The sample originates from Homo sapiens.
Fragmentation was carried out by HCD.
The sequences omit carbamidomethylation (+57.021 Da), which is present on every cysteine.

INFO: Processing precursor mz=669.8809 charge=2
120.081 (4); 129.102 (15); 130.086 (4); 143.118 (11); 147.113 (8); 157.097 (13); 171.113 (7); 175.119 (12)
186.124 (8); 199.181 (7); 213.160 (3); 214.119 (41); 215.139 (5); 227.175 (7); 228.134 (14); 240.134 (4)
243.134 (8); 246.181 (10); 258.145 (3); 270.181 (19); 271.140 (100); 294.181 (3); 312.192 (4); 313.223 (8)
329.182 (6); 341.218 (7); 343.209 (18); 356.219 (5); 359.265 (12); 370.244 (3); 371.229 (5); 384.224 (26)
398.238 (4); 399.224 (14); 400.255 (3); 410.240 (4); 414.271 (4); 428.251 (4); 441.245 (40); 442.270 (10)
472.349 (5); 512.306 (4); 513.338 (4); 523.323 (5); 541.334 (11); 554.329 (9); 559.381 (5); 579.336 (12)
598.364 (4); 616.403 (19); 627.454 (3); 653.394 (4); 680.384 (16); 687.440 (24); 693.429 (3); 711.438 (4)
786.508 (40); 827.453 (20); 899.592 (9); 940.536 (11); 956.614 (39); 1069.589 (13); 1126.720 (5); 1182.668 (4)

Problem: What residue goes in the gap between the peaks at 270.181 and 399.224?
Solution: Taking the difference yields 129.043, in agreement with glutamate (E), residue mass 129.043.

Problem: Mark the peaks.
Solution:
* 175.119 = y1 +R
* 343.209 = y3 +PA
* 579.336 = y5 +HV
* 680.384 = y6 +T
* 827.453 = y7 +F
* 940.536 = y8 +L
* 1069.589 = y9 +E
* 1182.668 = y10 +L
* 157.097 = b1 +[Carbamyl]-L
* 270.181 = b2 +L
* 399.224 = b3 +E
* 512.306 = b4 +L
* 129.102 = a1
* 371.229 = a3
* 356.219 = int(LEL)
* 120.081 = Imm-F

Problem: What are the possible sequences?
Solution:
- [Carbamyl]-LLELFTHVPAR (high, 99%)

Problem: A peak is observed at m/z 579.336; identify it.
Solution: m/z 579.336 represents y5, namely the last 5 residues (HVPAR), charge 1+.

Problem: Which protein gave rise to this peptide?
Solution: F-box only protein 6 (FBXO6, Q9NRD1), residues 21 to 31 (not unique: other genes encoding it, 1).